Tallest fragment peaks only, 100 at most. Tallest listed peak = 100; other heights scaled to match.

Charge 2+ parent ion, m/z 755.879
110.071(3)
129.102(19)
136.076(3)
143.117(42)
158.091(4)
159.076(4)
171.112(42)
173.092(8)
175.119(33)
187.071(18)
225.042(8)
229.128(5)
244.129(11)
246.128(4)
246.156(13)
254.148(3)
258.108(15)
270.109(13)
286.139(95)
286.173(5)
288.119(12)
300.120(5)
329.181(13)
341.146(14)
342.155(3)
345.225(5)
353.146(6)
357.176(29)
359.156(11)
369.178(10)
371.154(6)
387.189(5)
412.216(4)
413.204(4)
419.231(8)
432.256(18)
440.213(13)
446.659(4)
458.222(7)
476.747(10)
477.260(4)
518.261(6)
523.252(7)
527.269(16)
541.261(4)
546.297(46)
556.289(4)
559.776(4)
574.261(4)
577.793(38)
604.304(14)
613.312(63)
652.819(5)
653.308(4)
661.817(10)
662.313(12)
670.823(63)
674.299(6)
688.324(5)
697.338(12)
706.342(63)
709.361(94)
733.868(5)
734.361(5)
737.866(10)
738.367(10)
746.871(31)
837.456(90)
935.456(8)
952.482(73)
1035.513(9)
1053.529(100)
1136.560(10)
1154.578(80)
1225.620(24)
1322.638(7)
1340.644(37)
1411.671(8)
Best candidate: VADATTDKYNSVAR
Confidence: 99%
Other contenders: n/a
Calculated monoisotopic mass: 1509.7423 Da | Bonds covered: 13 of 13 | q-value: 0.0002 | Residues the ladder does not order: none
Peak assignments:
- y9, 1053.529
- b3, 286.139
- y6, 709.361
- y7, 837.456
- y10, 1154.578
- y8, 952.482
- y12²⁺, 670.823
- y11²⁺, 613.312
- y13²⁺, 706.342
- y5, 546.297
- b2, 171.112
- a2, 143.117
- y10²⁺, 577.793
- y12, 1340.644
- y1, 175.119
- precursor-H2O²⁺, 746.871
- b4, 357.176
- y11, 1225.620
- int. AD, 187.071
- y4, 432.256
- y9²⁺, 527.269
- int. ADA, 258.108
- y11-H2O²⁺, 604.304
- a4, 329.181
- b5-H2O, 440.213
- int. DAT-H2O, 270.109
- y2, 246.156
- y13-H2O²⁺, 697.338
- y12-NH3²⁺, 662.313
- int. DAT, 288.119
- int. ADAT, 359.156
- int. DK, 244.129
- y8²⁺, 476.747
- y12-H2O²⁺, 661.817
- y10-H2O, 1136.560
- y9-H2O, 1035.513
- y7²⁺, 419.231
- int. AT, 173.092
- y8-NH3, 935.456
- y13, 1411.671
- b5, 458.222
- y12-H2O, 1322.638
- b7, 674.299
- y9-H2O²⁺, 518.261
- y3, 345.225
- y2-NH3, 229.128
- int. AD-CO, 159.076
- y1-NH3, 158.091
- b6-H2O, 541.261
- imm Y, 136.076

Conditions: Digestion of the proteins employed trypsin. Spectra from Q Exactive HF.